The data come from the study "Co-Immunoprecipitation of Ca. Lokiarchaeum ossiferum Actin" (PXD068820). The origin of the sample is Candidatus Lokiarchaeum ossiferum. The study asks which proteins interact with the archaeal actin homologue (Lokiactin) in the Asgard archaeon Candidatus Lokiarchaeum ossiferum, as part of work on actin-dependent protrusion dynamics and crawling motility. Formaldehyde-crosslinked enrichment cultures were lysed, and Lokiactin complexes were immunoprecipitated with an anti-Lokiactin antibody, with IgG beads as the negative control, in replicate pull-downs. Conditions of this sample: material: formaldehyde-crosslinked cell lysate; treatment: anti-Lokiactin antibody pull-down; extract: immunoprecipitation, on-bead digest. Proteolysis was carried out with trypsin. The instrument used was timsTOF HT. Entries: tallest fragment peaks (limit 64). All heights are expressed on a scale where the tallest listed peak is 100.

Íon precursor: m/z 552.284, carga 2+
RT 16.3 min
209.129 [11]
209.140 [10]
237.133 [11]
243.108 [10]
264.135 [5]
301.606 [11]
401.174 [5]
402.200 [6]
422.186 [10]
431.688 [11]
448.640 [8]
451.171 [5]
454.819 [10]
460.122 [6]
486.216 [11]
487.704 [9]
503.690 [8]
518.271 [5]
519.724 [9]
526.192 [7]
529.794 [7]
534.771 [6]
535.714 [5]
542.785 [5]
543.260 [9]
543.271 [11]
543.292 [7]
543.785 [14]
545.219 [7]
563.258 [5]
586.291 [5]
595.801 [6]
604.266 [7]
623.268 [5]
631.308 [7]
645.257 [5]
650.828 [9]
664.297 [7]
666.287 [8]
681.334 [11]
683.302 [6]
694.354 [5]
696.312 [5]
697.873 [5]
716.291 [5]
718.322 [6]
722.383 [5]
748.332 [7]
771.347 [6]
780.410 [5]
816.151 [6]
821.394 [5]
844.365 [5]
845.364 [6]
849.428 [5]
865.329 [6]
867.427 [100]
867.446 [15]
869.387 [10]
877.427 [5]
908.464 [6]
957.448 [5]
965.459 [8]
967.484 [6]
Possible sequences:
* HVSVYQSGAR (fairly high)
PTMs: none; Cleavages seen: 4 of 9; Precursor neutral mass: 1102.553 Da; Order not shown by the fragments: H1-V2, Q6-R10
Fragment assignments: y8 867.43; y6 681.33; precursor-H2O++ 543.27; b2 237.13; a2 209.14; y6-NH3 664.30; y5 518.27; y8-H2O 849.43; y7 780.41; b5 586.29